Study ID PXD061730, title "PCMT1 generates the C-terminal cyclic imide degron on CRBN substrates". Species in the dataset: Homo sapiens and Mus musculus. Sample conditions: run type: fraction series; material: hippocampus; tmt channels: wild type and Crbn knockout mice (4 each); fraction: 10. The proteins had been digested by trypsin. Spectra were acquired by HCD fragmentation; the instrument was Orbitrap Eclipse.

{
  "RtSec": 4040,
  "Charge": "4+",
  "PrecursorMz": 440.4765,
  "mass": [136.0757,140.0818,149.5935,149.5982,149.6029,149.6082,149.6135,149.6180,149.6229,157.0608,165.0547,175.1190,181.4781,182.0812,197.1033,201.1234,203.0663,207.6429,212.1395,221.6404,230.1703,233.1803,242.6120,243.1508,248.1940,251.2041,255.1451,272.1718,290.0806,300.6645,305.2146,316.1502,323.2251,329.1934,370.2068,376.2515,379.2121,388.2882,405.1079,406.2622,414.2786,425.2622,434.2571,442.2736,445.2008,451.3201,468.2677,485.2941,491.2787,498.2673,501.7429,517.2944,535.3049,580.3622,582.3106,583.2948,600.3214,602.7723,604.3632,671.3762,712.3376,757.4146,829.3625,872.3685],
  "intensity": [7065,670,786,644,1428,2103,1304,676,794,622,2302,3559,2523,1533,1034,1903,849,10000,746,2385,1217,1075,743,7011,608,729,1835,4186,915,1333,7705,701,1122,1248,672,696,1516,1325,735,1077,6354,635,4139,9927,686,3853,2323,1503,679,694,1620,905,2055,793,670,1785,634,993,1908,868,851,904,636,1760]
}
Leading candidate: [TMTpro]-HISDIC[Carbamidomethyl]EN[Deamidated]GRPR [very high, 99%]
Chemical formula: C66[13C]7H120N22[15N]2O24S | Theoretical neutral mass: 1757.8804 Da | Explained intensity: 51% | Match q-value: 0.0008 | Observed mass: 1757.877 Da
Interpreted peaks:
- 175.1190: y1
- 201.1234: IS internal
- 203.0663: SD internal
- 221.6404: b1++
- 243.1508: y4++
- 255.1451: y2-NH3
- 272.1718: y2
- 290.0806: C[Carbamidomethyl]E internal
- 300.6645: y5++
- 305.2146: cleaved tag
- 316.1502: ISD internal
- 370.2068: b4-H2O++
- 379.2121: b4++
- 405.1079: C[Carbamidomethyl]EN[Deamidated] internal
- 414.2786: a1
- 442.2736: b1
- 445.2008: y7++
- 468.2677: y4-NH3
- 485.2941: y4
- 501.7429: y8++
- 583.2948: y5-NH3
- 600.3214: y5
- 602.7723: y10++
- 712.3376: y6-NH3
- 757.4146: b4
- 872.3685: y7-NH3